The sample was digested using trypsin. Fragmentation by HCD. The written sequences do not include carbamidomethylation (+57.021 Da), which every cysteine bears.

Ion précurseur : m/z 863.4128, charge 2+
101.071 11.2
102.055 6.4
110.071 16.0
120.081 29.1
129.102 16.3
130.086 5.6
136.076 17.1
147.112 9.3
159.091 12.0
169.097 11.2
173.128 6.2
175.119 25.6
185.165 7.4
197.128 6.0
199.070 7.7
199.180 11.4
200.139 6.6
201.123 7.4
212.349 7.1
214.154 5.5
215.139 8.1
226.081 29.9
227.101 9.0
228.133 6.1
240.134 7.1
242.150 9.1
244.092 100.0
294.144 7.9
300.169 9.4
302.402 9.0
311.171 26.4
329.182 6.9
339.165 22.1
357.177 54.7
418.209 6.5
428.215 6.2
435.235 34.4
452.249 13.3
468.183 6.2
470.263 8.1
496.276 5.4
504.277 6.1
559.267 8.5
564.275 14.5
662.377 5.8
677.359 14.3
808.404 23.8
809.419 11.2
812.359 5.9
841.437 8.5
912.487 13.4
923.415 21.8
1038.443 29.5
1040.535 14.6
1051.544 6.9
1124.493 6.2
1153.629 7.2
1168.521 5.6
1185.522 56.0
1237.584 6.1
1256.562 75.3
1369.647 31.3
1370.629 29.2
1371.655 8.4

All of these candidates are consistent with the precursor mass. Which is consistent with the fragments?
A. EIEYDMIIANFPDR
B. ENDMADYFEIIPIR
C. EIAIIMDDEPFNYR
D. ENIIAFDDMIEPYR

Selected: D, ENIIAFDDMIEPYR. In terms of matched b and y ions, the counts are 1 for A, 2 for B, 1 for C and 13 for D.

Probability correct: 99%
Labelled peaks:
ion	m/z
y1	175.119
y3	435.235
y4	564.275
y5	677.359
y6	808.404
y7	923.415
y8	1038.443
y9	1185.522
y10	1256.562
y11	1369.647
b2	244.092
b3	357.177
b4	470.263
y3-NH3	418.209
b2-H2O	226.081
b3-H2O	339.165
b4-H2O	452.249
b12-H2O	1370.629
a1	102.055
a3	329.182
internal NI-CO	200.139
internal EP	227.101
internal NI	228.133
immonium F	120.081
immonium Y	136.076
y6 13C	809.419
b12-H2O 13C	1371.655